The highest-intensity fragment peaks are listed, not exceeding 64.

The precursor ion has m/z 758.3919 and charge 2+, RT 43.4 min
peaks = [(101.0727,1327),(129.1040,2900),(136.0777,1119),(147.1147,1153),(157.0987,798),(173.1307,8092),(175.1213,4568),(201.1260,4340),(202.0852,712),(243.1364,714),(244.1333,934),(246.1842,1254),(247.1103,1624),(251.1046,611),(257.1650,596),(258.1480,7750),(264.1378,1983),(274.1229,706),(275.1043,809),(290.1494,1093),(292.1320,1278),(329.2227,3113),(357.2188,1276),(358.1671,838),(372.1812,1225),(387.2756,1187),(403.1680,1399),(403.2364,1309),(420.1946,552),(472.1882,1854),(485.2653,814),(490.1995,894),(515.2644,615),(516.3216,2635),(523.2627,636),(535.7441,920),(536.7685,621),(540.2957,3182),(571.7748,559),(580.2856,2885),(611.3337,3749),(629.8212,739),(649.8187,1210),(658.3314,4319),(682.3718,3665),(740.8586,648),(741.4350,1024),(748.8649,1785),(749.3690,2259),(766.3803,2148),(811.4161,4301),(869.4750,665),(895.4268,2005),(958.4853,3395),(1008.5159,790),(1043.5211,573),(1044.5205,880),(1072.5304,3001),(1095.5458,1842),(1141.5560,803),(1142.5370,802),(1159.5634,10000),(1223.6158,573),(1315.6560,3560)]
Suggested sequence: SIGVSNFEAAHLDR
Confidence in the match: 0.99
Modified residues: none
Precursor mass error: +14.2 ppm
Matched intensity: 68%
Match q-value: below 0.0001
Protein: Aldo/keto reductase (C122C_1179, A0A9Q3SVG5)
Organism: Leuconostoc gasicomitatum
Residues whose order the peaks leave open: S1-I2
Ion assignments: {"1159.5634": "y10", "173.1307": "a2", "258.1480": "b3", "175.1213": "y1", "201.1260": "b2", "658.3314": "y12^2", "811.4161": "y7", "611.3337": "y5", "682.3718": "y6", "1315.6560": "y12", "958.4853": "y8", "540.2957": "y4", "329.2227": "a4", "1072.5304": "y9", "129.1040": "GV-CO internal", "580.2856": "y10^2", "1095.5458": "b11-H2O", "403.2364": "y3", "357.2188": "b4", "649.8187": "y12-NH3^2", "290.1494": "y2", "244.1333": "GVS internal", "1141.5560": "y10-H2O", "1142.5370": "y10-NH3", "157.0987": "GV internal", "629.8212": "y11^2", "202.0852": "SN internal", "536.7685": "y9^2", "571.7748": "y10-NH3^2"}
Probable second peptide in the scan: QYQSLEGSFNDVK, 2+, precursor 757.87. Ions: y1 147.1147, y2 246.1842, b2 292.1320, b3 420.1946, y7 766.3803, y8 895.4268, y9 1008.5159

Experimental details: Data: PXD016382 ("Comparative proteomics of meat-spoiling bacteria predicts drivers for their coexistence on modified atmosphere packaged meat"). The sample: material: bacterial cells; medium: meat simulation medium; time: exponential growth phase. Enzyme used for proteolysis: trypsin. Measured on Q Exactive HF-X (HCD).